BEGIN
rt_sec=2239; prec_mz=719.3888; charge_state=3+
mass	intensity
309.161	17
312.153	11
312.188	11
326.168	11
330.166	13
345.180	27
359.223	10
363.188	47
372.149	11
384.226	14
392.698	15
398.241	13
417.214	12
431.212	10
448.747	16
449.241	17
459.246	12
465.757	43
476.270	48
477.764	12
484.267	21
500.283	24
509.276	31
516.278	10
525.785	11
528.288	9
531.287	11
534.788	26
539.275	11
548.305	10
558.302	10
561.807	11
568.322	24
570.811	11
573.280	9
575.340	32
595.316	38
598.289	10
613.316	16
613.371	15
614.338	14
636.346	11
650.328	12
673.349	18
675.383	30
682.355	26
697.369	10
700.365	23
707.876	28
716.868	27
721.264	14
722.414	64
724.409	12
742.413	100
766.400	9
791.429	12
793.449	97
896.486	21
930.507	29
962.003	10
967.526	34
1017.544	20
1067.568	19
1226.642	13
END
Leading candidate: TLERLEPGATASHAFVLESK (99%)
Molecular formula: C95H154N26O31
Backbone bonds with an ion: 14 of 19
Order not fixed by the main ion series: T1-R4, P7-G8, S19-K20
Fragment annotation:
- 326.168: b3-H2O
- 330.166: LES internal
- 345.180: y3-H2O
- 363.188: y3
- 448.747: b8++
- 459.246: y4-NH3
- 465.757: y8++
- 476.270: y4
- 484.267: b9++
- 500.283: b4
- 509.276: y9++
- 525.785: b10-H2O++
- 534.788: b10++
- 575.340: y5
- 595.316: y11++
- 613.371: b5
- 673.349: b13-H2O++
- 682.355: b13++
- 707.876: y14++
- 722.414: y6
- 724.409: b6-H2O
- 742.413: b6
- 793.449: y7
- 896.486: b8
- 930.507: y8
- 962.003: b18++
- 967.526: b9
- 1017.544: y9
- 1226.642: b12

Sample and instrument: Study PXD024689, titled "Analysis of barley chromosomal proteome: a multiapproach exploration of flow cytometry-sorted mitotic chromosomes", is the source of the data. The sample was sourced from Hordeum vulgare. The sample: strain: Morex. Protein digestion was performed with trypsin. Measurements were performed with maXis as the instrument.